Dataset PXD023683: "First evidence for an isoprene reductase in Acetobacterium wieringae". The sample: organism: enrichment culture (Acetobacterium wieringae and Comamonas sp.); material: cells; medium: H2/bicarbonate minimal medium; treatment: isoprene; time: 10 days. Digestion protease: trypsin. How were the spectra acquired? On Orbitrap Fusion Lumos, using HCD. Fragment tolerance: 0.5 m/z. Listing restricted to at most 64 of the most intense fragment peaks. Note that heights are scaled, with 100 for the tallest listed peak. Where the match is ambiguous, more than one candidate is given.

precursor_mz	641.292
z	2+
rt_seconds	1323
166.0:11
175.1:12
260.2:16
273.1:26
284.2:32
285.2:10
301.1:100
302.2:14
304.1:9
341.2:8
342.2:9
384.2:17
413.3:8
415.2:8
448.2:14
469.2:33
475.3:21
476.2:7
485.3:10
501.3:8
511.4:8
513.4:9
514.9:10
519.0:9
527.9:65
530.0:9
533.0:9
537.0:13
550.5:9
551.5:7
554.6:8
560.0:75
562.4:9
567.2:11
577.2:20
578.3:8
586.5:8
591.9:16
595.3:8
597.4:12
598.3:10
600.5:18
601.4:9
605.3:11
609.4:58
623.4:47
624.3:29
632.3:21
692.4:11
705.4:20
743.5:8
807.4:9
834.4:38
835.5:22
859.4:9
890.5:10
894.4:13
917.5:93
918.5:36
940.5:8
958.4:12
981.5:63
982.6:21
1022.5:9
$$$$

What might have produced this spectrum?
YHM[+15.9949]ETESQLK
Confidence: 99%
Also possible: none close

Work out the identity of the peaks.
* 260.2 = y2
* 475.3 = y4
* 705.4 = y6
* 834.4 = y7
* 981.5 = y8
* 560.0 = y9++
* 301.1 = b2
* 448.2 = b3
* 577.2 = b4
* 807.4 = b6
* 894.4 = b7
* 1022.5 = b8
* 273.1 = a2
* 632.3 = p-H2O++
* 476.2 = y4 13C
* 578.3 = b4 13C
* 835.5 = y7 13C
* 982.6 = y8 13C

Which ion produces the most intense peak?
The ion b2 accounts for m/z 301.1: the first 2 residues (YH), charge 1+.

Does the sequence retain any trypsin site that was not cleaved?
No site was missed.